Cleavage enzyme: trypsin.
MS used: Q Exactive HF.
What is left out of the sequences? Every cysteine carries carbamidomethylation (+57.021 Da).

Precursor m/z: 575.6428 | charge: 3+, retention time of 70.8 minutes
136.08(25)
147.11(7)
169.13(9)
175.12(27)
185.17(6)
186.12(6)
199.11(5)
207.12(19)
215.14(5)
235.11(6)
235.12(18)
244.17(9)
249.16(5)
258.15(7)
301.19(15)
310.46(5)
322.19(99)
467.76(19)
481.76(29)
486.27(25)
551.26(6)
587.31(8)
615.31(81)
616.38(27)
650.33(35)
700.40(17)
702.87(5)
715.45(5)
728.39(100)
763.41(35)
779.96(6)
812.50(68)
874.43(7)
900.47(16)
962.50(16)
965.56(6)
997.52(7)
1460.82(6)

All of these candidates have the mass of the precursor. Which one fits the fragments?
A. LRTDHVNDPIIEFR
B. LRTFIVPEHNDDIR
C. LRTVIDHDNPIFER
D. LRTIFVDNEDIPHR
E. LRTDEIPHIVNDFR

E
Matched b and y fragment ions: 4 for A, 2 for B, 2 for C, 2 for D and 13 for E.

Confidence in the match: 0.99
Peaks accounted for:
175.12	y1
186.12	b3++
207.12	internal PH-CO
235.12	internal PH
322.19	y2
481.76	b8++
486.27	b4
551.26	y4
587.31	a5
615.31	b5
650.33	y5
700.40	a6
728.39	b6
763.41	y6
900.47	y7
962.50	b8
997.52	y8